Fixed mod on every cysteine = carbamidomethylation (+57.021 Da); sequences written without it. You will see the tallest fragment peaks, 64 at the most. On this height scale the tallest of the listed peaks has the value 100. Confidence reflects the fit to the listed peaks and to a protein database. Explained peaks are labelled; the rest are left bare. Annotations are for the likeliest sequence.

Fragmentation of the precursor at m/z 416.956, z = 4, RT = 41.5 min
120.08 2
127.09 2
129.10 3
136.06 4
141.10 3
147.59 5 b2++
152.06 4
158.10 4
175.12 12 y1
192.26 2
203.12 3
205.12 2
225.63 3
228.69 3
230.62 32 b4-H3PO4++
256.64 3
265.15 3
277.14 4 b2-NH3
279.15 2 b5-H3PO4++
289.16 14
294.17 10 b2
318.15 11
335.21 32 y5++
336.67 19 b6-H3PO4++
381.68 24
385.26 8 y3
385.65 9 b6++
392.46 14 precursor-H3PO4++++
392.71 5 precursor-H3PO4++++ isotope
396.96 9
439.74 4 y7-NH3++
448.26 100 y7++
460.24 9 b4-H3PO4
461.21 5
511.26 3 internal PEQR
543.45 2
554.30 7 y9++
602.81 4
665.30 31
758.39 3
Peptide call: HRPS(ph)PDPEQRPLR (near certain)
Mods: phosphorylation on S4
Matched intensity: 66%
Bond coverage: 6 of 12
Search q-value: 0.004
From protein: Transcription factor ETV6 (ETV6, P41212)
Protein positions: 190-202
Organism: Homo sapiens
Precursor neutral mass: 1663.795 Da

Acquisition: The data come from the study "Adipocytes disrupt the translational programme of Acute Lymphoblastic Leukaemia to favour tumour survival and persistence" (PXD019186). Sample: Homo sapiens. Sample details: strain: Nalm-6; material: leukaemia cells isolated from co-culture; health: acute lymphoblastic leukaemia; medium: RPMI 1640 with 10% FBS; extract: phosphopeptides (TiO2 enrichment). Digestion: trypsin. These spectra were measured on Q Exactive.